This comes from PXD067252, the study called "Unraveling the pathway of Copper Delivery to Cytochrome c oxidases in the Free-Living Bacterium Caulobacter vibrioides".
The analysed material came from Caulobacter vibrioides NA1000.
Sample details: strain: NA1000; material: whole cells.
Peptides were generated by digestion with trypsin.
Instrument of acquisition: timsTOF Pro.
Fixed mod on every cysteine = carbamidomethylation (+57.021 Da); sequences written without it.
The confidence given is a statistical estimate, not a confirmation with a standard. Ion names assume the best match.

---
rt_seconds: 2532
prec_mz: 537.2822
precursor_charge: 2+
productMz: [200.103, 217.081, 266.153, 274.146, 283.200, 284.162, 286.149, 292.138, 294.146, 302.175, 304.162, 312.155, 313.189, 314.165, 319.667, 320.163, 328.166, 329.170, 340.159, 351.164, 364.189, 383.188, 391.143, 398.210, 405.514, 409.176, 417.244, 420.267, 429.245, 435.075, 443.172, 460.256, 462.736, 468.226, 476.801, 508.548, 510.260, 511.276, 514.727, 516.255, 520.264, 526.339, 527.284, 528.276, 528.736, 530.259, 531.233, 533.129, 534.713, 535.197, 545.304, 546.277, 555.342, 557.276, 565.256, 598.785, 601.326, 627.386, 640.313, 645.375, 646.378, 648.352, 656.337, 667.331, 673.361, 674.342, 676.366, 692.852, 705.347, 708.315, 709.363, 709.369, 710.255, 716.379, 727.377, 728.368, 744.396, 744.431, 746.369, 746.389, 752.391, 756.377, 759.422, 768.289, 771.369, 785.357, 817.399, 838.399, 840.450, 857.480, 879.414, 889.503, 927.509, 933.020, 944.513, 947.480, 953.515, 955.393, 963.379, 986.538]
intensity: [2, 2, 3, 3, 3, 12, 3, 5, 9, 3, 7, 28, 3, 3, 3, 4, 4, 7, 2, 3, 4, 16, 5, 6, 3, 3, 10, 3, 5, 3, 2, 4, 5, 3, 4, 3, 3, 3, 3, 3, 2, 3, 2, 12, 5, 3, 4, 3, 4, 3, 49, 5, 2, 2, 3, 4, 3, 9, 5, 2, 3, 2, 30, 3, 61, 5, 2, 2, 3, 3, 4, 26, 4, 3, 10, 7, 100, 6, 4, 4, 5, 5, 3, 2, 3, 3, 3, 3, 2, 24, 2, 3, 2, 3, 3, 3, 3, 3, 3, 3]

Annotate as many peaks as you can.
304.162 = y2 +ER | 417.244 = y3 +L | 545.304 = y4 +Q | 673.361 = y5 +Q | 744.396 = y6 +A | 857.480 = y7 +I | 429.245 = y7 2+ | 944.513 = y8 +S | 217.081 = b2 +ES | 286.149 = y2-H2O | 656.337 = y5-NH3 | 727.377 = y6-NH3 | 364.189 = y6-NH3 2+ | 840.450 = y7-NH3 | 312.155 = b3-H2O | 383.188 = b4-H2O | 752.391 = b7-H2O | 528.276 = precursor-H2O 2+ | 200.103 = internal AQ | 313.189 = internal IAQ

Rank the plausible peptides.
ESIAQQLER
Certainty: firm, 99%

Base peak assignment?
The peak at m/z 744.396 is y6: the last 6 residues (AQQLER), charge 1+.

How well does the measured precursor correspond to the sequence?
The mass error is -1.3 ppm, as the calculated m/z is 537.2829.